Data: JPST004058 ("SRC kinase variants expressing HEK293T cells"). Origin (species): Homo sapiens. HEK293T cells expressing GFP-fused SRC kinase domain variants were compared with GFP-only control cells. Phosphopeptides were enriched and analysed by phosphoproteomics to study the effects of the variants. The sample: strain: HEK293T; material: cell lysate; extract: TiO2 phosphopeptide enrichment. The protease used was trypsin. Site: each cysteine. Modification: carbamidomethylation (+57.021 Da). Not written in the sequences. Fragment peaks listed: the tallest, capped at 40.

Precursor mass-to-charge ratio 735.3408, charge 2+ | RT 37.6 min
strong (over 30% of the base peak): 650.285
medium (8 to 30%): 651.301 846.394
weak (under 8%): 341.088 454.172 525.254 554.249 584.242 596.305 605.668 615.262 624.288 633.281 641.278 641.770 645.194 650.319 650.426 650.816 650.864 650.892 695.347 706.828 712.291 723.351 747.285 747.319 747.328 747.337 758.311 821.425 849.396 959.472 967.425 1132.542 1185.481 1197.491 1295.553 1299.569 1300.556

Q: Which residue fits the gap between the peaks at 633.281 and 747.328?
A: Peak-to-peak difference 114.047; matches asparagine (N), residue mass 114.043.

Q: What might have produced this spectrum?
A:
#1 GLPY[+79.9663]LVNEDDVR | secure, 99%

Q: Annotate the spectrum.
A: 341.088 (int(PY[+79.9663])), 454.172 (int(LPY[+79.9663])), 615.262 (y5-H2O), 624.288 (b5), 633.281 (y5), 641.278 (y10-H2O++), 641.770 (y10-NH3++), 650.285 (y10++), 706.828 (y11++), 723.351 (b6), 747.328 (y6), 846.394 (y7), 959.472 (y8), 1185.481 (y9-NH3), 1295.553 (b11), 1299.569 (y10)

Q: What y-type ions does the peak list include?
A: y5, y6, y7, y8, y10 and y11.

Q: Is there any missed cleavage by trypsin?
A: There are none.

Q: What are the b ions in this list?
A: b5, b6 and b11.